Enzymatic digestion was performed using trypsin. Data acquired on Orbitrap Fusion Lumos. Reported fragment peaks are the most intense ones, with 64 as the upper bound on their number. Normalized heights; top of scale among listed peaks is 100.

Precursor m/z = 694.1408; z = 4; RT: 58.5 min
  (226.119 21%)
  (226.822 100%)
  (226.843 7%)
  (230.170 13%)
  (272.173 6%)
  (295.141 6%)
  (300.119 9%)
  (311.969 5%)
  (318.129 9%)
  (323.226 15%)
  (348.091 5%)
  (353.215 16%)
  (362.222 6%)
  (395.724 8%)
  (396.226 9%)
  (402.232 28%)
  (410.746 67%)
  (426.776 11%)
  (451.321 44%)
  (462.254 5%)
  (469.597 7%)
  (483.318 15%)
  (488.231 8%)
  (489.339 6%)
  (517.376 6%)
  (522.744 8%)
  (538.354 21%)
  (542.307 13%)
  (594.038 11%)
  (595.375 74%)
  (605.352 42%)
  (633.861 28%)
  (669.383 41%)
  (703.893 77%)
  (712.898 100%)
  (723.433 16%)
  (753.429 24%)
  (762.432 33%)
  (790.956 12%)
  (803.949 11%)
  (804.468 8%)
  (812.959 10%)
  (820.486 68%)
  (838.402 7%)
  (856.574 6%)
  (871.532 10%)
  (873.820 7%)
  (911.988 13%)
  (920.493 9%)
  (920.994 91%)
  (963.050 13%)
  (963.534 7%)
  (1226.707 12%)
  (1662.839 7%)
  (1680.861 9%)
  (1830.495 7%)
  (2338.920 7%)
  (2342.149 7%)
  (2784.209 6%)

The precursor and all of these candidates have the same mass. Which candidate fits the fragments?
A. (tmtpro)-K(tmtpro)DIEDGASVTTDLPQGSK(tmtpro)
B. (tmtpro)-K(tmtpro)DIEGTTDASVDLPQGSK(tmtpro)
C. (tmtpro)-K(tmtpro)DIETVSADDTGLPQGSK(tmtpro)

(tmtpro)-K(tmtpro)DIEDGASVTTDLPQGSK(tmtpro) (A). How many b and y ions match? 16 for A, 10 for B and 10 for C.

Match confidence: 99%
Peak labels: 226.12 = internal PQ | 300.12 = internal TTD-H2O | 318.13 = internal TTD | 353.22 = y4-H2O(2+) | 362.22 = y4(2+) | 396.23 = internal LPQG | 402.23 = y5-NH3(2+) | 410.75 = y5(2+) | 426.78 = b2(2+) | 451.32 = y1 | 483.32 = b3(2+) | 538.35 = y2 | 595.38 = y3 | 605.35 = b5(2+) | 633.86 = b6(2+) | 669.38 = b7(2+) | 703.89 = b8-H2O(2+) | 712.90 = b8(2+) | 723.43 = y4 | 753.43 = b9-H2O(2+) | 762.43 = b9(2+) | 803.95 = b10-H2O(2+) | 812.96 = b10(2+) | 820.49 = y5 | 911.99 = b12-H2O(2+) | 920.99 = b12(2+) | 1662.84 = y14-NH3